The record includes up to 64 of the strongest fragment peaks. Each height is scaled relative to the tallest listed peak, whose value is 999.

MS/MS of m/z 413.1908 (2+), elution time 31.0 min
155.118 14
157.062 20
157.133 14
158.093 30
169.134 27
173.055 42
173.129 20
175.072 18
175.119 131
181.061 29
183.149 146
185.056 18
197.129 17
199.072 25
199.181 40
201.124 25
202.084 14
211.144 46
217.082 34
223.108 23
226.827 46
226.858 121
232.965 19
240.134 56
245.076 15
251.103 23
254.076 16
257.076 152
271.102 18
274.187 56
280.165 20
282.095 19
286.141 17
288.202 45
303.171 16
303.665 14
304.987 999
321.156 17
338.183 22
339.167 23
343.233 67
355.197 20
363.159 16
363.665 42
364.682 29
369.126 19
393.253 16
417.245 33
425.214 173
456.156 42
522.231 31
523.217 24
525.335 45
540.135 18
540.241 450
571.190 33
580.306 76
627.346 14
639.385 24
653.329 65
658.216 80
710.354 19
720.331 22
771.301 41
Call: DGLDSYR
Match confidence: almost certain, 99%
Alternative assignments: none in contention
PTMs: none; Calculated mass: 824.3664 Da; Mass error: +0.7 ppm; Matched intensity: 27%; Bond coverage: 6 of 6; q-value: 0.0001; Protein match: Ribosomal RNA large subunit methyltransferase I (rlmI, Q8XD85); Residues: 97-103; Species: Escherichia coli; Neutral mass: 824.367 Da; Order not fixed by the main ion series: none
Ions assigned:
155.118 14 none
157.062 20 none
157.133 14 none
158.093 30 y1-17
169.134 27 none
173.055 42 b2
173.129 20 none
175.072 18 none
175.119 131 y1
181.061 29 none
183.149 146 none
185.056 18 none
197.129 17 none
199.072 25 none
199.181 40 none
201.124 25 none
202.084 14 none
211.144 46 none
217.082 34 none
223.108 23 none
226.827 46 none
226.858 121 none
232.965 19 none
240.134 56 none
245.076 15 none
251.103 23 none
254.076 16 none
257.076 152 none
271.102 18 none
274.187 56 none
280.165 20 none
282.095 19 none
286.141 17 b3
288.202 45 none
303.171 16 none
303.665 14 none
304.987 999 none
321.156 17 y2-17
338.183 22 y2
339.167 23 none
343.233 67 none
355.197 20 none
363.159 16 none
363.665 42 none
364.682 29 none
369.126 19 none
393.253 16 none
417.245 33 none
425.214 173 y3
456.156 42 none
522.231 31 y4-18
523.217 24 y4-17
525.335 45 none
540.135 18 none
540.241 450 y4
571.190 33 none
580.306 76 none
627.346 14 none
639.385 24 none
653.329 65 y5
658.216 80 none
710.354 19 y6
720.331 22 none
771.301 41 none

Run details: The specimen is from Escherichia coli. Sample details: material: cells. The protein sample was treated with trypsin for digestion. Fragmentation = HCD.